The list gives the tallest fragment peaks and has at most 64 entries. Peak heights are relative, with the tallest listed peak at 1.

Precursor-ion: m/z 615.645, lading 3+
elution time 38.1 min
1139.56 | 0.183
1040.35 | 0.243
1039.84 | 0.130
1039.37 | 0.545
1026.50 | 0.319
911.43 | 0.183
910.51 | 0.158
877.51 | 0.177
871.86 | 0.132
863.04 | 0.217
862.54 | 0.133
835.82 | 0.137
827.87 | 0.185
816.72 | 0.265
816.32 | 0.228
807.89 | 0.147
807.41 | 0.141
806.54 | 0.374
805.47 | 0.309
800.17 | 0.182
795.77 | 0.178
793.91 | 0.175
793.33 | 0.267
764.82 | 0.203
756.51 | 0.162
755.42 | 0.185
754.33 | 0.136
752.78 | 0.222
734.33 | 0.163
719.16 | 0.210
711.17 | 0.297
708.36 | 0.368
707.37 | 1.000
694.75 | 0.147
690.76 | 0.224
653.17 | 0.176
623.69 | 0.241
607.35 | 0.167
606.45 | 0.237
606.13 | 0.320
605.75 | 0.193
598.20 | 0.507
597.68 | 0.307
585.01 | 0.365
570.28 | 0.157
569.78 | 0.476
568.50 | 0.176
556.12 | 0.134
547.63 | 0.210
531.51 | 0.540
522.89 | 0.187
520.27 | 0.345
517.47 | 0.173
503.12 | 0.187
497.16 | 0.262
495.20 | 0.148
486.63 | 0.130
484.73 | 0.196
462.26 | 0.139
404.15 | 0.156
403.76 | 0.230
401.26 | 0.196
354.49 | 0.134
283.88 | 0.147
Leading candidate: FPGTEYSWAVYNLGLK, probability 0.60
Assigned peaks:
mz,ion
403.76,y7^2
484.73,b8^2
520.27,b9^2
569.78,b10^2
707.37,y6
764.82,b13^2
793.33,b14^2
806.54,y7
807.41,y7 M+1
877.51,y8
1039.37,b9

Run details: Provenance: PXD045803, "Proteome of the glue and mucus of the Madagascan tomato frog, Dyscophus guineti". The sample analysed here came from Dyscophus guineti. Sample details: time: adult. Peptides were produced with trypsin as the protease. Instrument for these spectra: Q Exactive. Expect fragment mass errors of up to 0.5 m/z.